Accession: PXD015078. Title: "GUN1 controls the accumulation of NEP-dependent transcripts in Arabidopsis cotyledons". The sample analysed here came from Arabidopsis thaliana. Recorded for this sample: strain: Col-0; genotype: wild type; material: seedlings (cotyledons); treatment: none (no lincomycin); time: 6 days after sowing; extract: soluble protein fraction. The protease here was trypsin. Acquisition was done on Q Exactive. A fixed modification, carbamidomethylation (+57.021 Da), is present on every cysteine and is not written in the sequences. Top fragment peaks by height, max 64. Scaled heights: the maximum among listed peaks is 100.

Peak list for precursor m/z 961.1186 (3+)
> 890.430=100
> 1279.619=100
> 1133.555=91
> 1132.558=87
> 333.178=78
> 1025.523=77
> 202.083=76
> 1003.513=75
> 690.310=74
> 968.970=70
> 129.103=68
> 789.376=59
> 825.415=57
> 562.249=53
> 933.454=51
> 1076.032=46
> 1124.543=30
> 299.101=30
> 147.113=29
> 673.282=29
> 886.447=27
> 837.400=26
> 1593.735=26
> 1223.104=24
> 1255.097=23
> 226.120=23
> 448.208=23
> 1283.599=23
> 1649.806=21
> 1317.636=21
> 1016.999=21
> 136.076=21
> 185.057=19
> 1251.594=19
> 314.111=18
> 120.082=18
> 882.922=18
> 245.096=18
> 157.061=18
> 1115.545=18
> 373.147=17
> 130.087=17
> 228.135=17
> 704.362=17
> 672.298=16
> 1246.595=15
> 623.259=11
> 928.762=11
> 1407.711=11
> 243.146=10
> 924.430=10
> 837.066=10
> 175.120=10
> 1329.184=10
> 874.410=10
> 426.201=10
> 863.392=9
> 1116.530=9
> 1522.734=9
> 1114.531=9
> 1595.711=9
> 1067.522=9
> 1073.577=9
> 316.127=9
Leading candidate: SNNGPM[+15.9949]NTLATDGANKFELTVQNDGEK, probability 99%
Mods: oxidation on M6
Calculated mass: 2880.3196 Da
Precursor mass error: +5.0 ppm
Intensity explained: 84%
Bond coverage: 20 of 26
Observed mass: 2880.334 Da
Order not fixed by the main ion series: S1-N2, P5-N7, G13-N15, G25-E26
Fragment annotation: 120.082 [F immonium] | 129.103 [y1-H2O] | 130.087 [y1-NH3] | 147.113 [y1] | 185.057 [b2-NH3] | 202.083 [b2] | 228.135 [internal VQ] | 243.146 [internal NK] | 245.096 [internal PM[+15.9949]] | 299.101 [b3-NH3] | 316.127 [b3] | 333.178 [y3] | 373.147 [b4] | 448.208 [y4] | 562.249 [y5] | 672.298 [y6-H2O] | 673.282 [y6-NH3] | 690.310 [y6] | 704.362 [y12++] | 789.376 [y7] | 825.415 [y15++] | 874.410 [y16-NH3++] | 882.922 [y16++] | 890.430 [y8] | 924.430 [y17-H2O++] | 933.454 [y17++] | 968.970 [y18++] | 1003.513 [y9] | 1016.999 [y19-NH3++] | 1025.523 [y19++] | 1067.522 [y20-NH3++] | 1076.032 [y20++] | 1114.531 [y10-H2O] | 1124.543 [y21-NH3++] | 1132.558 [y10] | 1133.555 [y10 iso1] | 1223.104 [y23-CH4SO++] | 1246.595 [y23-NH3++] | 1255.097 [y23++] | 1279.619 [y11] | 1283.599 [y24++] | 1407.711 [y12] | 1649.806 [y15]